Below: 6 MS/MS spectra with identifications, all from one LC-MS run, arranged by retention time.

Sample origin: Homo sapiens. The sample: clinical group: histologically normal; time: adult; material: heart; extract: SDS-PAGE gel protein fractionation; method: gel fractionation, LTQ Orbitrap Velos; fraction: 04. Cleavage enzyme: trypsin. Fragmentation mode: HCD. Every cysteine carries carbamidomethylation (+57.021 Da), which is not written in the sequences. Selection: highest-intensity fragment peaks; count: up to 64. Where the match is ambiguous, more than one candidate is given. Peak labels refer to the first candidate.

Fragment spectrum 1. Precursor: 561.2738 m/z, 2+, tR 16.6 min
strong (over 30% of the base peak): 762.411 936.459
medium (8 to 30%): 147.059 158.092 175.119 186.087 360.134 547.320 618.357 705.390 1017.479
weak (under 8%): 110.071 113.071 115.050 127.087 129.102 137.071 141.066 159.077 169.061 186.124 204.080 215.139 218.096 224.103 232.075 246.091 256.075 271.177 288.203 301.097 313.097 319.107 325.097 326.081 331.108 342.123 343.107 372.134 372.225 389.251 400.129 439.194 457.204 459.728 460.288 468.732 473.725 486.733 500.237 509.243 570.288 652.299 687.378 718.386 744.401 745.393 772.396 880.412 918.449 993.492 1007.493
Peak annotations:
175.119,y1
288.203,y2
389.251,y3
460.288,y4
547.320,y5
618.357,y6
705.390,y7
762.411,y8
360.134,b3
158.092,y1-NH3
271.177,y2-NH3
372.225,y3-NH3
687.378,y7-H2O
744.401,y8-H2O
342.123,b3-H2O
343.107,b3-NH3
400.129,b4-NH3
141.066,SA-H2O internal
159.077,SA internal
215.139,TI internal
Candidate: (carb)-NAMGSASATIR, probability 0.99
Mods: carbamylation on the N-terminus | Bonds covered: 8 of 10 | Measured neutral mass: 1120.533 Da

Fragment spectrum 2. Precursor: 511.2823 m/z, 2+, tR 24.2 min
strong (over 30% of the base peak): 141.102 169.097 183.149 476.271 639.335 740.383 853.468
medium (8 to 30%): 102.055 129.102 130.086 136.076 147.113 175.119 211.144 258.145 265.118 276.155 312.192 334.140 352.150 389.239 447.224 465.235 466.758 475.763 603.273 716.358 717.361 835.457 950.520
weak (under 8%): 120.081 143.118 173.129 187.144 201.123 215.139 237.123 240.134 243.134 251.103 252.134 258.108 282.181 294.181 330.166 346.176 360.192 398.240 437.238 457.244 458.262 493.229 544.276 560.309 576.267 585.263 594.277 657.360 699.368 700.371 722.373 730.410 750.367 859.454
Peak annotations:
147.113,y1
276.155,y2
389.239,y3
476.271,y4
639.335,y5
740.383,y6
853.468,y7
950.520,y8
475.763,y8²⁺
169.097,b2
282.181,b3
129.102,y1-H2O
130.086,y1-NH3
258.145,y2-H2O
458.262,y4-H2O
722.373,y6-H2O
835.457,y7-H2O
466.758,y8-H2O²⁺
141.102,a2
173.129,SL-CO internal
183.149,PL-CO internal
187.144,LT-CO internal
201.123,SL internal
211.144,PL internal
215.139,LT internal
237.123,TY-CO internal
243.134,LE internal
251.103,YS internal
265.118,TY internal
294.181,PLT-H2O internal
312.192,PLT internal
330.166,SLE internal
334.140,TYS-H2O internal
352.150,TYS internal
465.235,LTYS internal
493.229,YSLE internal
102.055,imm(E)
136.076,imm(Y)
Candidate: APLTYSLEK, probability 0.99
Mods: none | Bonds covered: 8 of 8 | Measured neutral mass: 1020.550 Da

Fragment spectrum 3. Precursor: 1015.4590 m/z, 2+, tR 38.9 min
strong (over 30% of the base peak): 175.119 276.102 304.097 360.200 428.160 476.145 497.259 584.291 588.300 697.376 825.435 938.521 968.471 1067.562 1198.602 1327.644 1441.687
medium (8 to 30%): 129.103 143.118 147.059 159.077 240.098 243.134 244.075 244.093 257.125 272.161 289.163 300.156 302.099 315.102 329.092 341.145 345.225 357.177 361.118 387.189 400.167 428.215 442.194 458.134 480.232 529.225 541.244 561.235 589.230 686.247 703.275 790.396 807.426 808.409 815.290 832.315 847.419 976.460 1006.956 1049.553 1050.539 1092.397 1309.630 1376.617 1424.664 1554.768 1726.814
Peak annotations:
175.119,y1
289.163,y2
360.200,y3
497.259,y4
584.291,y5
697.376,y6
825.435,y7
938.521,y8
1067.562,y9
1198.602,y10
1327.644,y11
1441.687,y12
1554.768,y13
1726.814,y15
304.097,b2
361.118,b3
476.145,b4
589.230,b5
703.275,b6
832.315,b7
1092.397,b9
480.232,y4-NH3
807.426,y7-H2O
808.409,y7-NH3
1049.553,y9-H2O
1050.539,y9-NH3
1309.630,y11-H2O
1424.664,y12-NH3
458.134,b4-H2O
686.247,b6-NH3
815.290,b7-NH3
147.059,a1
276.102,a2
561.235,a5
243.134,EI internal
244.093,NE internal
302.099,EGD internal
357.177,LNE internal
Candidate: (carb)-MEGDLNEMEIQLSHANR, probability 0.99
Mods: carbamylation on the N-terminus | Bonds covered: 15 of 16 | Measured neutral mass: 2028.903 Da

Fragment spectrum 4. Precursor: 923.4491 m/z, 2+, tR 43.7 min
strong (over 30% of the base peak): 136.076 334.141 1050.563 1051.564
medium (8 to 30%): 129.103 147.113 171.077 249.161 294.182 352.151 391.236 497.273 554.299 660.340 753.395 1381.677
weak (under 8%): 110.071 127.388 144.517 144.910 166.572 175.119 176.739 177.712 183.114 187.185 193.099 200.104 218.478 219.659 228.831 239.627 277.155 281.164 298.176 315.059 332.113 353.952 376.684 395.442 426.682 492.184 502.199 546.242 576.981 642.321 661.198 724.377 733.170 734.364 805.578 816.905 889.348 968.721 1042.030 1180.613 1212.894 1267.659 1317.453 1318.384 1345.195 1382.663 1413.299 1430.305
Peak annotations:
147.113,y1
294.182,y2
391.236,y3
554.299,y4
753.395,y6
1050.563,y9
1381.677,y12
352.151,b3
129.103,y1-H2O
277.155,y2-NH3
171.077,b2-H2O
334.141,b3-H2O
200.104,AQ internal
298.176,PTV internal
332.113,N(deam)SE internal
497.273,PTVAQ internal
660.340,PTVAQY internal
136.076,imm(Y)
1051.564,y9 isotope
Candidate: STYLN(deam)SEPTVAQYPFK, probability 0.99
Mods: deamidation on N5 | Bonds covered: 8 of 15 | Measured neutral mass: 1844.884 Da

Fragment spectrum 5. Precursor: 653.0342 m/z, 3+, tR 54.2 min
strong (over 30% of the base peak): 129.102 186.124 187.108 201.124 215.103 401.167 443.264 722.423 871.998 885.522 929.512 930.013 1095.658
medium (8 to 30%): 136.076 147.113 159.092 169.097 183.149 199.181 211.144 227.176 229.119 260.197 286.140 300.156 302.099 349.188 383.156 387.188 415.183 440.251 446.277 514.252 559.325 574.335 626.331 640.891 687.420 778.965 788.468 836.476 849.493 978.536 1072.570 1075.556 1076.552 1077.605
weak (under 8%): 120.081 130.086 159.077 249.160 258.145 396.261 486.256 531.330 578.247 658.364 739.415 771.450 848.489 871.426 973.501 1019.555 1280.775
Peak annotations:
147.113,y1
260.197,y2
446.277,y3
574.335,y4
687.420,y5
788.468,y6
885.522,y7
443.264,y7²⁺
1095.658,y9
1280.775,y11
640.891,y11²⁺
722.423,y12²⁺
778.965,y13²⁺
836.476,y14²⁺
871.998,y15²⁺
929.512,y16²⁺
215.103,b2
286.140,b3
401.167,b4
514.252,b5
1072.570,b10
129.102,y1-H2O
130.086,y1-NH3
383.156,b4-H2O
187.108,a2
258.145,a3
486.256,a5
183.149,PI-CO internal
186.124,GK internal
201.124,DI-CO internal
211.144,PI internal
229.119,DI internal
300.156,ADI internal
302.099,DAD internal
349.188,YGK internal
396.261,GKPI internal
415.183,DADI internal
440.251,PTIQ internal
626.331,PTIQW internal
739.415,PTIQWI internal
136.076,imm(Y)
159.092,imm(W)
930.013,y16²⁺ isotope
Candidate: VDADIYGKPIPTIQWIK, probability 0.99
Mods: none | Bonds covered: 14 of 16 | Measured neutral mass: 1956.081 Da

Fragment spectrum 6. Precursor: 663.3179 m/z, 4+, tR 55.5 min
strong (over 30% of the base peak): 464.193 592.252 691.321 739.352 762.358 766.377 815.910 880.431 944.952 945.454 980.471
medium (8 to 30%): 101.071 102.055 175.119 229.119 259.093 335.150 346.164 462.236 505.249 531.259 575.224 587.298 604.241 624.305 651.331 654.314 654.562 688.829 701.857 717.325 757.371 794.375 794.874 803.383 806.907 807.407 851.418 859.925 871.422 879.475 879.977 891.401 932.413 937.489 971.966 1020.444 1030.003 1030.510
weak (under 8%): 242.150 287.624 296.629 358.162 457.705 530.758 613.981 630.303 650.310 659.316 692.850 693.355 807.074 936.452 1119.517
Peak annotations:
175.119,y1
335.150,y2
464.193,y3
592.252,y4
296.629,y4²⁺
691.321,y5
346.164,y5²⁺
762.358,y6
891.401,y7
1020.444,y8
1119.517,y9
530.758,b9²⁺
587.298,b10²⁺
651.331,b11²⁺
701.857,b12²⁺
766.377,b13²⁺
815.910,b14²⁺
880.431,b15²⁺
944.952,b16²⁺
630.303,b16³⁺
980.471,b17²⁺
1030.003,b18²⁺
575.224,y4-NH3
287.624,y4-H2O²⁺
358.162,b6-NH3²⁺
692.850,b12-H2O²⁺
757.371,b13-H2O²⁺
806.907,b14-H2O²⁺
871.422,b15-H2O²⁺
971.966,b17-NH3²⁺
229.119,DL internal
242.150,QL internal
259.093,EE internal
101.071,imm(Q)
102.055,imm(E)
531.259,b9²⁺ isotope
693.355,b12-H2O²⁺ isotope
807.407,b14-H2O²⁺ isotope
945.454,b16²⁺ isotope
1030.510,b18²⁺ isotope
Candidate: (carb)-KKMDADLSQLQTEVEEAVQECR, probability 0.99
Mods: carbamylation on the N-terminus | Bonds covered: 13 of 21 | Measured neutral mass: 2649.242 Da